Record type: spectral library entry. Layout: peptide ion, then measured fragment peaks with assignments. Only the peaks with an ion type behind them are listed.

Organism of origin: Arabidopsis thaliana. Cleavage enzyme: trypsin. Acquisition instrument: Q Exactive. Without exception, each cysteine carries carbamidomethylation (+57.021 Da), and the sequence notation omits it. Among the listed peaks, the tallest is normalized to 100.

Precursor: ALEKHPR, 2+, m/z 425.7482
70.066 17 imm. P
84.082 33 imm. K-NH3
86.097 86 imm. L/I
102.056 14 imm. E
110.072 20 imm. H
157.134 100 a(2)
175.119 31 y(1)
185.128 32 b(2)
240.134 24 int EK-H2O
255.145 5 y(2)-NH3
258.144 6 int EK
269.166 3 y(4)²⁺
272.172 51 y(2)
324.681 8 y(5)-H2O²⁺
390.231 7 y(6)²⁺
409.232 36 y(3)
537.326 33 y(4)
666.368 55 y(5)
P(correct): 99%